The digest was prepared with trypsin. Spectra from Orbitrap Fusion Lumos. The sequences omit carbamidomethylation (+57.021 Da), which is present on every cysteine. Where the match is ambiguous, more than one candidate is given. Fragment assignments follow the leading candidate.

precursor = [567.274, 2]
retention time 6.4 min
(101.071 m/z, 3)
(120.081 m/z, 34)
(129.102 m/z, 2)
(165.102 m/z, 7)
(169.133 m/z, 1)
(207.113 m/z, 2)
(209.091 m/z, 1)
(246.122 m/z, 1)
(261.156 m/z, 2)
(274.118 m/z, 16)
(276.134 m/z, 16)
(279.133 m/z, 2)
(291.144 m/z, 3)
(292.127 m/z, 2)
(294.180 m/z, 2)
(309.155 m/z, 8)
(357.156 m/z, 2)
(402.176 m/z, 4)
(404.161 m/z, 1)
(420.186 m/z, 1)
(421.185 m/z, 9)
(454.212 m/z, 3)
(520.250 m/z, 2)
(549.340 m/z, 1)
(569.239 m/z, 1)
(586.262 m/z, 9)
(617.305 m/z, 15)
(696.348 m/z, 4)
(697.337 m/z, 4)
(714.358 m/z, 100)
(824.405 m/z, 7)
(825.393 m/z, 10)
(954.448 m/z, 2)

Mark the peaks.
y2 +NK	261.156
y3 +C	421.185
y4 +V	520.250
y5 +P	617.305
y5(2+)	309.155
y6 +P	714.358
b3 +GSF	292.127
b4 +Q	420.186
y1-18	129.102
y3-17	404.161
y6-17	697.337
y7-17	825.393
b3-18	274.118
b4-18	402.176
internal FQ	276.134
internal PPV	294.180
internal PVC	357.156
internal PPVC	454.212
imm Q	101.071
imm F	120.081

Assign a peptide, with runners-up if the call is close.
GSFQPPVCNK (very high, 99%)

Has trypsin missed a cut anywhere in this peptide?
No missed cleavages.

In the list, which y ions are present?
y2, y3, y4, y5 and y6.